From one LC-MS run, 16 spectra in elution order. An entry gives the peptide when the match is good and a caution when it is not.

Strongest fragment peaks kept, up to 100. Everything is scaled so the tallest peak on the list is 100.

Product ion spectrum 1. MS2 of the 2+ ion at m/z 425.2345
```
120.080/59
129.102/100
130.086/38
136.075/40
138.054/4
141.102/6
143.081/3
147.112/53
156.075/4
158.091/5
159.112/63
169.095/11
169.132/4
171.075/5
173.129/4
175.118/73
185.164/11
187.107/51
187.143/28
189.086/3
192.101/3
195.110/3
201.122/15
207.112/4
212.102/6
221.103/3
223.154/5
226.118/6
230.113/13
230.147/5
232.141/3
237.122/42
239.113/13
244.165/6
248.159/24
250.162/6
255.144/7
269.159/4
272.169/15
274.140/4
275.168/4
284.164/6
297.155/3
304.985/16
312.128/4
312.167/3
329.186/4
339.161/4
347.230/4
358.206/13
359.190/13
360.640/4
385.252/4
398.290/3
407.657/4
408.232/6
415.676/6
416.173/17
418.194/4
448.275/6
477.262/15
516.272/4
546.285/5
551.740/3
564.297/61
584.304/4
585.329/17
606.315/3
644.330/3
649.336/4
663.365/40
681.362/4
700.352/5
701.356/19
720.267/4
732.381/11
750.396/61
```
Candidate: VSVSTQTK (prob. 0.99)
Mods: none
Intensity explained: 52%
Cleavages seen: 6 of 7
Ions assigned: y1-18 at 129.102, y1-17 at 130.086, y1 at 147.112, a2 at 159.112, b2-18 at 169.095, internal-ST-18 at 171.075, b2 at 187.107, internal-ST at 189.086, internal-TQ-18 at 212.102, internal-TQ at 230.113, y2-18 at 230.147, y2 at 248.159, y5-17^2 at 274.140, y3-18 at 358.206, y3-17 at 359.190, internal-STQT at 418.194, y4 at 477.262, y5-18 at 546.285, y5 at 564.297, b6-18 at 584.304, y6 at 663.365, y7-18 at 732.381, y7 at 750.396

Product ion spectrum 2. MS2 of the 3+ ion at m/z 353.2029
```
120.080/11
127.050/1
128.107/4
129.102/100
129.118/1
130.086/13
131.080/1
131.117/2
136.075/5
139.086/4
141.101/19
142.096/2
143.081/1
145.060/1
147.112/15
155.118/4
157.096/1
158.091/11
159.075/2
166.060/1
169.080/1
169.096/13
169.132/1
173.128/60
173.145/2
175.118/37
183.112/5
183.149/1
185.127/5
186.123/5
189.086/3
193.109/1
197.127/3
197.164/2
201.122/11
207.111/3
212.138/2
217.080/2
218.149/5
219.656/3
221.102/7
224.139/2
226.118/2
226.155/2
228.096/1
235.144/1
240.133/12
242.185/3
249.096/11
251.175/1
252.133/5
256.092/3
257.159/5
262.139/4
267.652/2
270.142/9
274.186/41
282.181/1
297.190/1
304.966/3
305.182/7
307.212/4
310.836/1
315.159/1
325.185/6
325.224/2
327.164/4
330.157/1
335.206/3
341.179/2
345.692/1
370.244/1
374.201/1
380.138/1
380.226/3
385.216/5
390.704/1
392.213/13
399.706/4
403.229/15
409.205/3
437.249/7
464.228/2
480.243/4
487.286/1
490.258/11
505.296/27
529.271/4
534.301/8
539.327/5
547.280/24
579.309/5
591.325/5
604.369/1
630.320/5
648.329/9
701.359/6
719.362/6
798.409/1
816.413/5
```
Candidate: LKPATGSEVR (prob. 0.99)
Mods: none
Intensity explained: 31%
Cleavages seen: 8 of 9
Ions assigned: y1-17 at 158.091, y1 at 175.118, b4-17^2 at 197.127, b2 at 242.185, internal-PAT-18 at 252.133, y2-17 at 257.159, internal-PAT at 270.142, y2 at 274.186, internal-KPA at 297.190, internal-PATG at 327.164, y3-18 at 385.216, y8-18^2 at 399.706, y3 at 403.229, y4 at 490.258, y5-18 at 529.271, y5 at 547.280, y6-18 at 630.320, y6 at 648.329, y7-18 at 701.359, y7 at 719.362, y8-18 at 798.409, y8 at 816.413

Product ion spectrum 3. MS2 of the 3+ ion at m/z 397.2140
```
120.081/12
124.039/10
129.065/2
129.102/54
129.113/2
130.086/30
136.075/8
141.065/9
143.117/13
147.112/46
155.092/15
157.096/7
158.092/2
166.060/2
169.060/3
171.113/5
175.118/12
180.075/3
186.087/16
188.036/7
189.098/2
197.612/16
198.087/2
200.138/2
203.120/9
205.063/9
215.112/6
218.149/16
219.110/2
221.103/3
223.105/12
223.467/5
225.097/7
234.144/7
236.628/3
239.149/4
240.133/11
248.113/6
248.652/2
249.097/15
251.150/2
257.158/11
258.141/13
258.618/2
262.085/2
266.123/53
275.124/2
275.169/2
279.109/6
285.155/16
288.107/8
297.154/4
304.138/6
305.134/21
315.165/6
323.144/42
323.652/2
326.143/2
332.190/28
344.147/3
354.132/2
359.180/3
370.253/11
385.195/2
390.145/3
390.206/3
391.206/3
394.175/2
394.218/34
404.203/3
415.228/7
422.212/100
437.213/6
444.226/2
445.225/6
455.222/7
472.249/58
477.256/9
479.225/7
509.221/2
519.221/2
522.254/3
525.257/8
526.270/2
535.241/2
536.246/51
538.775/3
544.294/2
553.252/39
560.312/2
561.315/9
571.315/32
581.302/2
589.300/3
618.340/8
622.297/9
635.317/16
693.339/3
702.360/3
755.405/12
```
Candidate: LPSHHGLTEAK (prob. 0.90)
Mods: none
Intensity explained: 17%
Cleavages seen: 6 of 10
Ions assigned: y1-18 at 129.102, y1-17 at 130.086, y1 at 147.112, y2-18 at 200.138, y2 at 218.149, b6^2 at 315.165, prec-18^3 at 391.206, y10^2 at 538.775, y5-17 at 544.294, y5 at 561.315, y6 at 618.340, y7 at 755.405

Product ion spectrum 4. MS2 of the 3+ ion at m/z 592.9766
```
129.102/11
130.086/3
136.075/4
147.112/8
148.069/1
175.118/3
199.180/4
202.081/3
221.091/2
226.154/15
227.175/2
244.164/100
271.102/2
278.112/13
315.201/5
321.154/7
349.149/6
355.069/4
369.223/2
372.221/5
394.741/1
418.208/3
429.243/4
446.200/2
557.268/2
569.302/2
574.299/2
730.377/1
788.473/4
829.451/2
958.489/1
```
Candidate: NSSLTQTGEAPPPKPPR (prob. 0.90)
Mods: none
Intensity explained: 6%
Cleavages seen: 4 of 16
Ions assigned: y1 at 175.118, b2 at 202.081, b3-18 at 271.102, y3 at 369.223, y7^2 at 394.741, y7 at 788.473

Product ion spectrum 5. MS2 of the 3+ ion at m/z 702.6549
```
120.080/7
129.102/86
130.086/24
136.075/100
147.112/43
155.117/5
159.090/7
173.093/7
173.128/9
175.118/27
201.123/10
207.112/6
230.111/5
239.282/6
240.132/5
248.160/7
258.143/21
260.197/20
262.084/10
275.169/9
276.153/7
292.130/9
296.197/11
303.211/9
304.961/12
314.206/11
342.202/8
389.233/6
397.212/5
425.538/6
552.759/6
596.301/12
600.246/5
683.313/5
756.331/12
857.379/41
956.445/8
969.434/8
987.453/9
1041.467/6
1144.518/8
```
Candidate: KEWEGQGATYVTC[Carbamidomethyl]SAYQK (prob. 0.90)
Mods: carbamidomethylation on C13
Intensity explained: 70%
Cleavages seen: 8 of 17
Ions assigned: y1-18 at 129.102, y1-17 at 130.086, immonium Y at 136.075, y1 at 147.112, immonium W at 159.090, internal-AT at 173.093, internal-VT-28 at 173.128, internal-VT at 201.123, internal-GAT at 230.111, b2-18 at 240.132, b2 at 258.143, internal-TC[Carbamidomethyl] at 262.084, y2 at 275.169, internal-YQ at 292.130, y5 at 596.301, y6 at 756.331, y7 at 857.379, y8 at 956.445, b9-18 at 969.434, b9 at 987.453

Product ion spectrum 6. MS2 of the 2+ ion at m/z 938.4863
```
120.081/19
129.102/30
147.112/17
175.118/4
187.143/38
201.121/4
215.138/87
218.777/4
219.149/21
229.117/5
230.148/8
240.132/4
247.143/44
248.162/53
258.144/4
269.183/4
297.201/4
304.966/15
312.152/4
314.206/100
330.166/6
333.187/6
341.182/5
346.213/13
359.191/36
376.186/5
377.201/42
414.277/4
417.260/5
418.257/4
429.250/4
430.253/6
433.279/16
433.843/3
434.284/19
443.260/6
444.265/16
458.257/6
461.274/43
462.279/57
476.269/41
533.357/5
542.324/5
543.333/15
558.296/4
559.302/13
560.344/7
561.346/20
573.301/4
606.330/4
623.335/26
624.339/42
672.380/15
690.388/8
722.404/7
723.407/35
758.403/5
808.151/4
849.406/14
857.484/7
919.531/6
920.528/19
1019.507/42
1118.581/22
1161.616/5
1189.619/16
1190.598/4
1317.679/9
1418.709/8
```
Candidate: KESLTQAVGLSTQAEGTR (prob. 0.90)
Mods: none
Intensity explained: 14%
Cleavages seen: 9 of 17
Ions assigned: y1 at 175.118, a2 at 230.148, b2-18 at 240.132, b2 at 258.144, y3 at 333.187, b4 at 458.257, b5 at 559.302, b7 at 758.403, y8 at 849.406, b8 at 857.484, y10 at 1019.507, y11 at 1118.581, y12 at 1189.619, y13 at 1317.679, y14 at 1418.709

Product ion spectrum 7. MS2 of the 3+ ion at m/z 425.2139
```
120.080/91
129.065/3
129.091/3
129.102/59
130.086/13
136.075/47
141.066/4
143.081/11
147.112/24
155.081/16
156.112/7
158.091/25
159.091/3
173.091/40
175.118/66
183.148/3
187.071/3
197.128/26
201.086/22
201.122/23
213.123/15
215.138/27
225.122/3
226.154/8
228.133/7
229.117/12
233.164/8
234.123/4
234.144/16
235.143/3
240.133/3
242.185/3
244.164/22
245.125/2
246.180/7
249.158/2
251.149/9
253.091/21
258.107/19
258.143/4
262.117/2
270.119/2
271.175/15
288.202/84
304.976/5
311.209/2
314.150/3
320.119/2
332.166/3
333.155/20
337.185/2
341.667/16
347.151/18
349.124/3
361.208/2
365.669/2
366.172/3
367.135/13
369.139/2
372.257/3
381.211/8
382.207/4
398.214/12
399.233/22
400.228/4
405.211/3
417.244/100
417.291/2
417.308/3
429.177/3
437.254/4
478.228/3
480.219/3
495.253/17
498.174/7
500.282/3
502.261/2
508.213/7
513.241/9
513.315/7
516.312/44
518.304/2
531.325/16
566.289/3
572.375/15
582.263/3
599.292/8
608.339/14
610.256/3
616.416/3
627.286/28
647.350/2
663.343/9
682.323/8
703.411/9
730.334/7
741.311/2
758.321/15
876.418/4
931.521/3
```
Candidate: FLHDNMVEIR (prob. 0.99)
Mods: none
Intensity explained: 49%
Cleavages seen: 7 of 9
Ions assigned: immonium F at 120.080, y1-17 at 158.091, y1 at 175.118, internal-VE-28 at 201.122, internal-VE at 229.117, a2 at 233.164, internal-LH at 251.149, internal-HD at 253.091, y2-17 at 271.175, y2 at 288.202, b5^2 at 314.150, internal-HDN at 367.135, b3 at 398.214, y3-18 at 399.233, y3 at 417.244, internal-LHDN at 480.219, internal-HDNM at 498.174, b4 at 513.241, y4 at 516.312, a5 at 599.292, b5-17 at 610.256, b5 at 627.286, y5 at 647.350, a6 at 730.334, b6-17 at 741.311, b6 at 758.321, y7 at 876.418
Probably mixed in: AEAADLMSLKPK, charge 3, m/z 425.23; its peaks: y1 at 147.112, b2 at 201.086, y2 at 244.164, y3 at 372.257, y5 at 572.375, y6 at 703.411, y8 at 931.521

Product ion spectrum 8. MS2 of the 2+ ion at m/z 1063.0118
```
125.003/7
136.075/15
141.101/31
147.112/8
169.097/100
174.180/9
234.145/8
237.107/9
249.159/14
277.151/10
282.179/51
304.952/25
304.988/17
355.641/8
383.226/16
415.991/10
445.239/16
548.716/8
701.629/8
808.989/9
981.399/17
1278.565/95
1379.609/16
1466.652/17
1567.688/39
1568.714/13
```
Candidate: YLPAITSTPTVNENDSSTSK (prob. 0.90)
Mods: none
Intensity explained: 79%
Cleavages seen: 9 of 19
Ions assigned: immonium Y at 136.075, internal-PA-28 at 141.101, y1 at 147.112, internal-PA at 169.097, y2 at 234.145, a2 at 249.159, b2 at 277.151, internal-LPA at 282.179, internal-PAIT at 383.226, b4 at 445.239, y9 at 981.399, y12 at 1278.565, y13 at 1379.609, y14 at 1466.652, y15 at 1567.688

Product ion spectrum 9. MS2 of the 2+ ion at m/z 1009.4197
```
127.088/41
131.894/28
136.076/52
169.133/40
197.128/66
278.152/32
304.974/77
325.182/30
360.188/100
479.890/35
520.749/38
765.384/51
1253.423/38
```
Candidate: AMM[Oxidation]SQSGHEYDPINYMK (prob. 0.40); alternatively AM[Oxidation]MSQSGHEYDPINYMK (prob. 0.20)
Ions assigned under the best match: immonium Y at 136.076, y2 at 278.152, y6 at 765.384

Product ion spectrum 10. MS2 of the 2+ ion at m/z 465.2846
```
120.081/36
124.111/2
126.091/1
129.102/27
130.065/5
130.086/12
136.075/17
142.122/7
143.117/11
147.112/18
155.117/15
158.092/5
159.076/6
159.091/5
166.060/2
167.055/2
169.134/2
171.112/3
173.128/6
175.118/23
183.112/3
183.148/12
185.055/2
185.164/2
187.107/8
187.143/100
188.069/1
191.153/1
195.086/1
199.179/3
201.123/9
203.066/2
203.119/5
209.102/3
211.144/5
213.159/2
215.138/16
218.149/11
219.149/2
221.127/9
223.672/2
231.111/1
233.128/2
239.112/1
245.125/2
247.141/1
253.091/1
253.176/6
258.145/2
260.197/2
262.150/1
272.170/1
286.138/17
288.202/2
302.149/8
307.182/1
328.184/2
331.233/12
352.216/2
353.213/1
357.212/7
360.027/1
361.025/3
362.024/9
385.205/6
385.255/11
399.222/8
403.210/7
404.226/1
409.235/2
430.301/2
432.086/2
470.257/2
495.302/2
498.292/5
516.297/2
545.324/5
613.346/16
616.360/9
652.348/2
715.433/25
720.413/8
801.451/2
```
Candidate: TIVADVLAK (prob. 0.99)
Mods: none
Intensity explained: 46%
Cleavages seen: 7 of 8
Ions assigned: y1-18 at 129.102, y1-17 at 130.086, y1 at 147.112, a2 at 187.143, y2-17 at 201.123, b2 at 215.138, y2 at 218.149, internal-VAD at 286.138, internal-DVL at 328.184, y3 at 331.233, internal-VADV at 385.205, internal-IVAD at 399.222, y4 at 430.301, y5 at 545.324, y6 at 616.360, y7 at 715.433

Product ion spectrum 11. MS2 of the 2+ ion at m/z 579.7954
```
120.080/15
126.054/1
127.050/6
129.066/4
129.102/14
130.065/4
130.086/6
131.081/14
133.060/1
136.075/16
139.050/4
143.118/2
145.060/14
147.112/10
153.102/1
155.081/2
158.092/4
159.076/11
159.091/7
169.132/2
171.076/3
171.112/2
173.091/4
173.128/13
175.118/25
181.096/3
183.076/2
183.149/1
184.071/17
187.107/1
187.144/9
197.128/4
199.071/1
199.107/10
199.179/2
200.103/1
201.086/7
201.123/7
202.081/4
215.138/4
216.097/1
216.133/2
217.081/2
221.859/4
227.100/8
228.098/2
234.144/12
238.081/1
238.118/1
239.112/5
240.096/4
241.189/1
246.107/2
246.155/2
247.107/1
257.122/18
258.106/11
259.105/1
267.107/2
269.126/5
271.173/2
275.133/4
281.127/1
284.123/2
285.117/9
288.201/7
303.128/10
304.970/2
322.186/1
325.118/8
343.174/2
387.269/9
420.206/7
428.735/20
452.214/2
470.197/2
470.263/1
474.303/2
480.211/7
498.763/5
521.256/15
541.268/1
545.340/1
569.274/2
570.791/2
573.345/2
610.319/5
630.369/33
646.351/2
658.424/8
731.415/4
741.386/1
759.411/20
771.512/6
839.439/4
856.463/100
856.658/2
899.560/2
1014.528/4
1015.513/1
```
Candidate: GSGTPEGWVLR (prob. 0.99)
Mods: none
Intensity explained: 55%
Cleavages seen: 9 of 10
Ions assigned: b2-18 at 127.050, internal-GT-28 at 131.081, b2 at 145.060, y1-17 at 158.092, internal-GT at 159.076, immonium W at 159.091, internal-TP-28 at 171.112, y1 at 175.118, internal-TP-18 at 181.096, b3-18 at 184.071, internal-TP at 199.107, b3 at 202.081, internal-PE at 227.100, internal-SGT-18 at 228.098, internal-SGT at 246.107, y2-17 at 271.173, a4 at 275.133, internal-PEG at 284.123, b4-18 at 285.117, y2 at 288.201, b4 at 303.128, internal-GWV at 343.174, y3 at 387.269, y7^2 at 428.735, internal-PEGW at 470.197, y9-18^2 at 498.763, prec-18^2 at 570.791, y4 at 573.345, y5 at 630.369, y6 at 759.411, y7-17 at 839.439, y7 at 856.463, y9 at 1014.528

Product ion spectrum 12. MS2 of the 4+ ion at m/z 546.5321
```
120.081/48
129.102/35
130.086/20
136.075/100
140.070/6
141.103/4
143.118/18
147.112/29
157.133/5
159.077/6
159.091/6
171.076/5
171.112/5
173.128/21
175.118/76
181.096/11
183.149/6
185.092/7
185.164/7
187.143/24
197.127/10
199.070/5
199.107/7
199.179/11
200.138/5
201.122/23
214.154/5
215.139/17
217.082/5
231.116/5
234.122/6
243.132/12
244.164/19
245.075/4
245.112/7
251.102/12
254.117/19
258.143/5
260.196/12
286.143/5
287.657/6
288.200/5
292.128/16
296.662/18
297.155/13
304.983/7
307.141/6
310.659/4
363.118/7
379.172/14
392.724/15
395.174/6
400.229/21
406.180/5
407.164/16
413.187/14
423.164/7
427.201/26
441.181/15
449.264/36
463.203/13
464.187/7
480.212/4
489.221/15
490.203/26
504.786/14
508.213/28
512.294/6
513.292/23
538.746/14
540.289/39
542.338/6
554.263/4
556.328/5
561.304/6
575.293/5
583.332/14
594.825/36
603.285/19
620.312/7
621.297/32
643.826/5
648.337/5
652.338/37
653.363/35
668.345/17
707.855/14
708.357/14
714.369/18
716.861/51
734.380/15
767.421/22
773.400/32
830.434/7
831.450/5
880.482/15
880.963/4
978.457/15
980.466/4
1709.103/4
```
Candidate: QTGHTLLEDYQIVERPQR (prob. 0.99)
Mods: none
Intensity explained: 48%
Cleavages seen: 10 of 17
Ions assigned: immonium Y at 136.075, internal-TG at 159.077, y1 at 175.118, internal-TL-28 at 187.143, internal-TL-18 at 197.127, internal-TL at 215.139, internal-ED-28 at 217.082, internal-LE at 243.132, internal-ED at 245.075, b5-18^2 at 254.117, internal-YQ at 292.128, b6-18^2 at 310.659, y6^2 at 392.724, y3 at 400.229, b4-18 at 406.180, b4-17 at 407.164, y7^2 at 449.264, y8-17^2 at 504.786, b5-17 at 508.213, y8^2 at 513.292, y4 at 556.328, y9^2 at 594.825, b6-18 at 620.312, b6-17 at 621.297, y10-17^2 at 643.826, y10^2 at 652.338, y5-17 at 668.345, y11-18^2 at 707.855, y11-18^2 13C at 708.357, y11^2 at 716.861, b7-17 at 734.380, y12^2 at 773.400, b9-17 at 978.457

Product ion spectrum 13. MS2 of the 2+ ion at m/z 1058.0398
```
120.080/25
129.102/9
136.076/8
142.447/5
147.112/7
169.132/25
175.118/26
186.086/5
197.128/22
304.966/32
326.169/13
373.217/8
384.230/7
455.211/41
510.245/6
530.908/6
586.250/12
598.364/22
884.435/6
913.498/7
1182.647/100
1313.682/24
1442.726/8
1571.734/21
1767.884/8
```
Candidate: FSLPVEEMPATSEVPKPTR (prob. 0.90)
Mods: none
Intensity explained: 77%
Cleavages seen: 8 of 18
Ions assigned: immonium F at 120.080, internal-PV-28 at 169.132, y1 at 175.118, internal-PV at 197.128, internal-PVE at 326.169, y3 at 373.217, internal-PVEE at 455.211, internal-PVEEM at 586.250, y5 at 598.364, y16^2 at 884.435, y8 at 913.498, y11 at 1182.647, y12 at 1313.682, y13 at 1442.726, y16 at 1767.884

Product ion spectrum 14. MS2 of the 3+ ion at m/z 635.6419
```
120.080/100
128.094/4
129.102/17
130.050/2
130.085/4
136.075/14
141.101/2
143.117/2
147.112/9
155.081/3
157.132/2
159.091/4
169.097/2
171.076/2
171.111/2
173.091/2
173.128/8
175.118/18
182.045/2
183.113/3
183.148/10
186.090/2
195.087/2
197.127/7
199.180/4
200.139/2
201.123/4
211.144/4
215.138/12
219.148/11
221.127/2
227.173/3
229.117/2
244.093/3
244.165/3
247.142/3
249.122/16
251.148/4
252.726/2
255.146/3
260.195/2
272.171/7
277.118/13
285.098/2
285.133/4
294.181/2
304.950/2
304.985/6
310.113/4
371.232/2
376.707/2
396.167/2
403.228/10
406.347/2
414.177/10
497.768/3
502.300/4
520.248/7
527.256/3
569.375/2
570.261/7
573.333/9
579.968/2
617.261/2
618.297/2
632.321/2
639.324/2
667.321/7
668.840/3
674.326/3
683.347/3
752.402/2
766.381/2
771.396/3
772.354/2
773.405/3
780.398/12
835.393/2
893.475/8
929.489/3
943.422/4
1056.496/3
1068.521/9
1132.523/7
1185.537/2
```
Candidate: VFEFHLPAEDM[Oxidation]AVIDR (prob. 0.99)
Mods: oxidation on M11
Intensity explained: 39%
Cleavages seen: 7 of 15
Ions assigned: immonium F at 120.080, y1 at 175.118, a2 at 219.148, b2 at 247.142, internal-EFH-18 at 396.167, y3 at 403.228, internal-EFH at 414.177, y4 at 502.300, internal-EFHL at 527.256, y5 at 573.333, y7-64 at 771.396, y7 at 835.393, y10-64 at 1068.521, y10 at 1132.523

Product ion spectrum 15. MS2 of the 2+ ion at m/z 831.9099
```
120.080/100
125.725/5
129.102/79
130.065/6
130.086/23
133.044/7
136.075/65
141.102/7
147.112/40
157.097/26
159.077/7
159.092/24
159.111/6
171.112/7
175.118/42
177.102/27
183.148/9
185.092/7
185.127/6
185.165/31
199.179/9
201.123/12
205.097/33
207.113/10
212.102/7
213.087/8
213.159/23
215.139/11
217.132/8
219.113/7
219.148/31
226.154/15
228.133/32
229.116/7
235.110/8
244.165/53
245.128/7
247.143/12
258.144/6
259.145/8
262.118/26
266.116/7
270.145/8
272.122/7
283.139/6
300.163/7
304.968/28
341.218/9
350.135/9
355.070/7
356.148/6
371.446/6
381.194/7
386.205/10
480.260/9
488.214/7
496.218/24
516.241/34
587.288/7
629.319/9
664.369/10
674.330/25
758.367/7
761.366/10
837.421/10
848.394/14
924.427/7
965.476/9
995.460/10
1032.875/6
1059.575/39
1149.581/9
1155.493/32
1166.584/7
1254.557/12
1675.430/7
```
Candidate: [Gln->pyro-Glu]-QGPFTLAQHALPEDR (prob. 0.99)
Mods: cyclisation to pyroglutamate on the N-terminus
Intensity explained: 19%
Cleavages seen: 7 of 14
Ions assigned: immonium F at 120.080, y1 at 175.118, b3 at 266.116, b5-18 at 496.218, y4 at 516.241, y5 at 629.319, y7 at 837.421, y8 at 965.476, y10 at 1149.581
Probably mixed in: GFGFVC[Carbamidomethyl]FSSPEEATK, charge 2, m/z 831.87; its peaks: y1 at 147.112, b2 at 205.097, b3 at 262.118, y6 at 674.330, y7 at 761.366, y8 at 848.394, y9 at 995.460, y10 at 1155.493, y11 at 1254.557

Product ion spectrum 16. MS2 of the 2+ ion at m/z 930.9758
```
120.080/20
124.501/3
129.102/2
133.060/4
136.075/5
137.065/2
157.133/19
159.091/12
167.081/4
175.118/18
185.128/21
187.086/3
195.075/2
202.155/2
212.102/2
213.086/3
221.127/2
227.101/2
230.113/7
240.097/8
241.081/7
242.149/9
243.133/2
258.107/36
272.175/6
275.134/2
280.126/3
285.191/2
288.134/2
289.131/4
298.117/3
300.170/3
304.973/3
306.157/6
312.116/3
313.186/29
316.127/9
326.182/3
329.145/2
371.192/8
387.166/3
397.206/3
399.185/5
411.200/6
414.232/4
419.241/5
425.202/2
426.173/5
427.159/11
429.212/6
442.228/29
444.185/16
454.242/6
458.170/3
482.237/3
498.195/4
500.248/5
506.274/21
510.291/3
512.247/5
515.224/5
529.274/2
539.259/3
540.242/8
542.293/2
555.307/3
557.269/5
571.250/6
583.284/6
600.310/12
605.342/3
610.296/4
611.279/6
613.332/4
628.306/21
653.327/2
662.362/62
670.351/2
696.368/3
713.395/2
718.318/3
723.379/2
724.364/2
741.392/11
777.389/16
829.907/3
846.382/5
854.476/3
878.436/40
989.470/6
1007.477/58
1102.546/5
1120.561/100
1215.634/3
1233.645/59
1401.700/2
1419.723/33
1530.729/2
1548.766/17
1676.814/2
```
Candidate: ALQEWILETDGVSLMR (prob. 0.99)
Mods: none
Intensity explained: 80%
Cleavages seen: 14 of 15
Ions assigned: a2 at 157.133, immonium W at 159.091, y1 at 175.118, b2 at 185.128, internal-QE-28 at 230.113, internal-QE-18 at 240.097, internal-LQ at 242.149, internal-LE at 243.133, internal-QE at 258.107, internal-WI-28 at 272.175, a3 at 285.191, internal-EW-28 at 288.134, y2-17 at 289.131, internal-EW-18 at 298.117, internal-WI at 300.170, y2 at 306.157, b3 at 313.186, internal-EW at 316.127, internal-LQE at 371.192, internal-EWI-18 at 411.200, a4 at 414.232, y3 at 419.241, b4-17 at 425.202, internal-QEW-18 at 426.173, internal-EWI at 429.212, b4 at 442.228, internal-QEW at 444.185, y4 at 506.274, internal-EWIL at 542.293, internal-LQEW at 557.269, a5 at 600.310, y5 at 605.342, b5-18 at 610.296, b5-17 at 611.279, b5 at 628.306, y6 at 662.362, a6 at 713.395, b6-18 at 723.379, b6-17 at 724.364, b6 at 741.392, y7 at 777.389, y14-18^2 at 829.907, b7 at 854.476, y8 at 878.436, y9-18 at 989.470, y9 at 1007.477, y10-18 at 1102.546, y10 at 1120.561, y11-18 at 1215.634, y11 at 1233.645, y12 at 1419.723, y13 at 1548.766, y14 at 1676.814

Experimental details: Origin (species): Mus musculus. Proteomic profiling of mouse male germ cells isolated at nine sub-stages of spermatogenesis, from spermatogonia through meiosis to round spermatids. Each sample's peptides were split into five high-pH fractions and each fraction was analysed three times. The sample: material: male germ cells; fraction: fraction 2. Digestion protease: trypsin. Instrument: Q Exactive HF; fragmentation: HCD.